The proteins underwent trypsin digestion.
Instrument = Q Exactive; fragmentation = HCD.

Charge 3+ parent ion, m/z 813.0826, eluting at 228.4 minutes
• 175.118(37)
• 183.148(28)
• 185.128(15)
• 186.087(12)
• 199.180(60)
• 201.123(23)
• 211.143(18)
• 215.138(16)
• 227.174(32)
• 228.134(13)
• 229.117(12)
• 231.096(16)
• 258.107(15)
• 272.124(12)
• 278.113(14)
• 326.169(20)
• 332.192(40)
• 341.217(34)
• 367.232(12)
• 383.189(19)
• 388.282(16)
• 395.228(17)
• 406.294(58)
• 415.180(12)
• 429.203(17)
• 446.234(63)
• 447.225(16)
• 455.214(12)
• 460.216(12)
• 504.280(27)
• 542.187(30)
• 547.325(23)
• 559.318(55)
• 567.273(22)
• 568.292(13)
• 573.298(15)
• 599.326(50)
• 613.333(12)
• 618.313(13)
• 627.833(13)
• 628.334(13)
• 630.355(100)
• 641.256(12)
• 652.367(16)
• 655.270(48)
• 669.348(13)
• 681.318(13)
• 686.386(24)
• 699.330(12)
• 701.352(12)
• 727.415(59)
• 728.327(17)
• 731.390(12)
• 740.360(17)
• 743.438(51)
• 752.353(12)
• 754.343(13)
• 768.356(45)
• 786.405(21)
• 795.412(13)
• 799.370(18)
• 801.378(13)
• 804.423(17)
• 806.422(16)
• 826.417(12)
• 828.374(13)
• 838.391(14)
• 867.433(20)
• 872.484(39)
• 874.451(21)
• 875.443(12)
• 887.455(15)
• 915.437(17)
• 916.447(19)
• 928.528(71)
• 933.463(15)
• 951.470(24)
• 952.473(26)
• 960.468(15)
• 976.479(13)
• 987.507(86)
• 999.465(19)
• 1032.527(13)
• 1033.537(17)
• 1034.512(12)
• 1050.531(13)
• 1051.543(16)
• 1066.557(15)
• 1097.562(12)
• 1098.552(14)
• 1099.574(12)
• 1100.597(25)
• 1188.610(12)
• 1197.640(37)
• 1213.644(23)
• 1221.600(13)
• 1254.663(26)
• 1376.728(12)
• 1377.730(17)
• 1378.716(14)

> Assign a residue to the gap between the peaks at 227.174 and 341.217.
A residue mass of 114.043, that of asparagine (N), matches the observed gap of 114.043.

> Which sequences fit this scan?
#1 LINYC[Trioxidation]LVTGGTGPLDELAINGQK 0.90

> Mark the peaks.
y6 at 630.36 | y9 at 987.51 | y4 at 446.23 | a2 at 199.18 | y5 at 559.32 | y7 at 743.44 | y11^2 at 599.33 | b5 at 655.27 | b6 at 768.36 | y3 at 332.19 | y8 at 872.48 | y11 at 1197.64 | b3 at 341.22 | b2 at 227.17 | INYC[Trioxidation] internal at 542.19 | b4 at 504.28 | y12 at 1254.66 | y10 at 1100.60 | PLD internal at 326.17 | GPLD internal at 383.19 | y4-17 at 429.20 | a6 at 740.36 | y13-18^2 at 669.35 | y12^2 iso1 at 628.33 | y12^2 at 627.83 | PLDEL internal at 568.29 | y6-17 at 613.33 | PLDE internal at 455.21

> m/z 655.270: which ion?
mz=655.270; ion=b5; description=the first 5 residues (LINYC), charge 1+

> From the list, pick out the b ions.
b2, b3, b4, b5 and b6.

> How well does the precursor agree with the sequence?
Referenced to the computed m/z of 813.0808, the error is +2.2 ppm.

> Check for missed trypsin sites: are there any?
It has none.